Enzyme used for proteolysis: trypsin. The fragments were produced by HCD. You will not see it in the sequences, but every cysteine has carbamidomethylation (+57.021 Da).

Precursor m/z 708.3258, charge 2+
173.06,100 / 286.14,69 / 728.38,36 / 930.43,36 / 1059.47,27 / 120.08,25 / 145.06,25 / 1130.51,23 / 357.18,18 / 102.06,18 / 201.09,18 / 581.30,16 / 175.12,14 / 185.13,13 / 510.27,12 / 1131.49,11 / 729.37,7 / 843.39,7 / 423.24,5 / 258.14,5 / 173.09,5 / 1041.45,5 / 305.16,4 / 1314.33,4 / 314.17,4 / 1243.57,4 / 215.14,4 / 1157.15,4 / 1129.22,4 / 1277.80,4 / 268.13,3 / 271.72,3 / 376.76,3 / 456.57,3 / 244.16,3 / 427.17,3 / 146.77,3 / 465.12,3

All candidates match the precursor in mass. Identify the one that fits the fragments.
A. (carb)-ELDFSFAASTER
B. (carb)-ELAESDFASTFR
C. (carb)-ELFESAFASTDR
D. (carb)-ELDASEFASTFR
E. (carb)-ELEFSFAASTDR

Final answer: B, (carb)-ELAESDFASTFR. The b and y ion matches total 4 for A, 12 for B, 4 for C, 8 for D and 4 for E.

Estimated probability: 99%
Labelled peaks: 175.12 (y1), 423.24 (y3), 510.27 (y4), 581.30 (y5), 728.38 (y6), 843.39 (y7), 930.43 (y8), 1059.47 (y9), 1130.51 (y10), 173.06 (b1), 286.14 (b2), 357.18 (b3), 305.16 (y2-NH3), 1041.45 (y9-H2O), 268.13 (b2-H2O), 145.06 (a1), 258.14 (a2), 173.09 (int. AE-CO), 185.13 (int. LA), 201.09 (int. AE), 314.17 (int. LAE), 102.06 (imm. E), 120.08 (imm. F)